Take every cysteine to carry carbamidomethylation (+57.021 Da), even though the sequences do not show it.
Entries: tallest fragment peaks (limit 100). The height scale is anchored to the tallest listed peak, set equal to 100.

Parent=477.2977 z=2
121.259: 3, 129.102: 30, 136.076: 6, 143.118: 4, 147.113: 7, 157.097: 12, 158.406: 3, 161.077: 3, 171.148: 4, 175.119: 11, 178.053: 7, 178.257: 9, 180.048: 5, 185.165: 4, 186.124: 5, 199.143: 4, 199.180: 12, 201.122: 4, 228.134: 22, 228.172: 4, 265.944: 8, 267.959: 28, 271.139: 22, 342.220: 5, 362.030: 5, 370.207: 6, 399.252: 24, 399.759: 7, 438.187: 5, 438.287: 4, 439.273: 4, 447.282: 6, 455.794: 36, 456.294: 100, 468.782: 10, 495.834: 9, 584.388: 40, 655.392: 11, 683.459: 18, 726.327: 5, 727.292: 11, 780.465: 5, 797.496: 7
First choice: (+43.01)-LNVKPLAR
Reliability: good
Modified residues: carbamylation on the N-terminus
Theoretical neutral mass: 952.5818 Da
Matched intensity: 55%
Cleavages seen: 5 of 7
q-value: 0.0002
Protein match: Acetyl-CoA acetyltransferase, mitochondrial (Acat1, Q8QZT1)
Position in protein: 301-308
Neutral mass: 952.581 Da
Order not shown by the fragments: P5-A7
Matched peaks: a1+ = 129.102; b1+ = 157.097; y1+ = 175.119; int VK = 228.172; b2+ = 271.139; b3+ = 370.207; y7++ = 399.252; y4-NH3+ = 439.273; y4+ = 456.294; precursor-NH3++ = 468.782; y5+ = 584.388; y6+ = 683.459; y7-NH3+ = 780.465; y7+ = 797.496

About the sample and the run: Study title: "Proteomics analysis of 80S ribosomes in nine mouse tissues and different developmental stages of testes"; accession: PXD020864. Sample species: Mus musculus. 80S monosomes isolated; proteins extracted in urea buffer, trypsin digested, desalted on tC18 Sep-Pak; nanoLC (Easy-nLC 1200, PepMap C18 trap and 25 cm analytical column) coupled to Orbitrap Fusion Lumos. Recorded for this sample: material: liver; time: adult; extract: 80S ribosome (monosome) proteins. The digest was prepared with trypsin. Spectra from Orbitrap Fusion Lumos, fragmentation method HCD.